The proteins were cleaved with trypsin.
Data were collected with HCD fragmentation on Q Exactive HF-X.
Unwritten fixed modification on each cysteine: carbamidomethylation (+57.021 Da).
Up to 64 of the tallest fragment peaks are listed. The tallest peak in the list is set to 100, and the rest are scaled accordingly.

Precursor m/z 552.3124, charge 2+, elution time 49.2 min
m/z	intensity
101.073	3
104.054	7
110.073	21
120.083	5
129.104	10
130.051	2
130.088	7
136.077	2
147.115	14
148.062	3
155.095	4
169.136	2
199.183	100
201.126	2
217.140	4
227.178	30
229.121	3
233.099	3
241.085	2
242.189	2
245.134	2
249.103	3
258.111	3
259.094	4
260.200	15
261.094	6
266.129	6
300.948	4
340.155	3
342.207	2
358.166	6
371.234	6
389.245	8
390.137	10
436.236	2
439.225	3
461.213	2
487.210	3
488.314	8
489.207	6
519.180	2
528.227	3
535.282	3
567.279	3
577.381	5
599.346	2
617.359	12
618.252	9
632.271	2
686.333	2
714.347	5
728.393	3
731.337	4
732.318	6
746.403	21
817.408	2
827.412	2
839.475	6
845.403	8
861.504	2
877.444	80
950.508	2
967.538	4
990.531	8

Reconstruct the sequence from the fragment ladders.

The precursor sits at m/z 552.3124 with charge 2+, so the neutral mass is 1102.610 Da.

y series from the C-terminal end, starting value H2O + H+ (19.018):
y1 147.115: +128.097 = K
y2 260.200: +113.085 = L/I
y3 389.245: +129.045 = E
y4 488.314: +99.069 = V
y5 617.359: +129.045 = E
y6 746.403: +129.044 = E
y7 877.444: +131.041 = M
y8 990.531: +113.087 = L/I
From: last y ion; to: whole peptide (MH+); difference: 113.09 = L/I

The peptide matched here is LIMEEVELK; its mass is calculated as 1102.594 Da. The masses do not tell L from I, so that choice is not read from the ladders.

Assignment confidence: almost certain, 99%
Fragment annotation: 104.054 imm(M), 129.104 y1-H2O, 130.088 y1-NH3, 147.115 y1, 199.183 a2, 201.126 internal EV-CO, 217.140 internal IM-CO, 227.178 b2, 229.121 internal EV, 233.099 internal ME-CO, 241.085 internal EE-H2O, 242.189 y2-H2O, 245.134 internal IM, 259.094 internal EE, 260.200 y2, 261.094 internal ME, 340.155 internal EEV-H2O, 342.207 internal VEL, 358.166 internal EEV, 371.234 y3-H2O, 389.245 y3, 390.137 internal MEE, 439.225 y7++, 487.210 internal EEVE, 488.314 y4, 489.207 internal MEEV, 599.346 y5-H2O, 617.359 y5, 728.393 y6-H2O, 746.403 y6, 877.444 y7, 990.531 y8